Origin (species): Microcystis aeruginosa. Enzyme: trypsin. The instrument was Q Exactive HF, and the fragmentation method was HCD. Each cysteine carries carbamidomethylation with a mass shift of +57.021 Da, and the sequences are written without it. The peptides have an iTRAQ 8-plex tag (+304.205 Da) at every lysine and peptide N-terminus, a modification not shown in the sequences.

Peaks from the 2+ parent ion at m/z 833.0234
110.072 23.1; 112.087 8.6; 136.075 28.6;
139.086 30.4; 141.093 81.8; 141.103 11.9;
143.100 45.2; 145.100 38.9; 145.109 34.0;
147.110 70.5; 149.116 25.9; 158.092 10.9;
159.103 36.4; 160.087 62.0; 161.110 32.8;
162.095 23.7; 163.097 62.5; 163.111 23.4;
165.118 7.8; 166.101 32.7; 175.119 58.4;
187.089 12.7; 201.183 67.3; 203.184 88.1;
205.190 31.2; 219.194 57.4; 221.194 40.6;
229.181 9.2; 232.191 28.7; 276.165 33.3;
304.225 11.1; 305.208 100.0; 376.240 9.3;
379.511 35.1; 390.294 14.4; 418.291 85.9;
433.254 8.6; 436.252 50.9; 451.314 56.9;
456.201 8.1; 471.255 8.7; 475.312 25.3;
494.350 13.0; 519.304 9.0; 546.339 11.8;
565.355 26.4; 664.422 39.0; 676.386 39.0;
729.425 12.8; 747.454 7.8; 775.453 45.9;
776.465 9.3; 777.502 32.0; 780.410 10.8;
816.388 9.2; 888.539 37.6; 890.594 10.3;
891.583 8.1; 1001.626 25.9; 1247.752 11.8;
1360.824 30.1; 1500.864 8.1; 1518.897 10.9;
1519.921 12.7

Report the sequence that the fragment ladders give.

The neutral mass calculated from the precursor m/z 833.0234 and charge 2+ is 1664.032 Da.

y-ion series, C-terminus onward, starting at 19.018 (water plus a proton):
y1 451.314: +432.296 = K(+304.21)
y2 565.355: +114.041 = N
y3 664.422: +99.067 = V
y4 777.502: +113.080 = L/I
y5 890.594: +113.092 = L/I
y 1247.752: +357.158 = an unread stretch
Step from the last y ion to MH+: 417.29 = L/I with the terminal +304.21

b ions, from the N-terminus, starting at a proton (1.007):
b1 418.291: +417.284 = L/I with the terminal +304.21
b2 475.312: +57.021 = G
b4 676.386: +201.074 = a gap that could be N + S
b5 775.453: +99.067 = V
b6 888.539: +113.086 = L/I
b7 1001.626: +113.087 = L/I
Taking water and the last b ion from MH+ leaves 645.40 = an unread stretch

These singly charged ions give only part of the sequence: LG<201.074>VLLVNK. Each L may be isoleucine.

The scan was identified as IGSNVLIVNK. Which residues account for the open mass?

SN weighs 201.075, for the gap of 201.074.
Its calculated mass is 1664.045 Da, and the precursor gives 1664.032.

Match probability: 99%
Fragment annotation: 305.208 (tag ion), 418.291 (b(1)), 451.314 (y(1)), 775.453 (b(5)), 664.422 (y(3)), 676.386 (b(4)), 888.539 (b(6)), 777.502 (y(4)), 565.355 (y(2)), 1001.626 (b(7)), 475.312 (b(2)), 390.294 (a(1)), 1247.752 (y(9)), 890.594 (y(5)), 747.454 (a(5))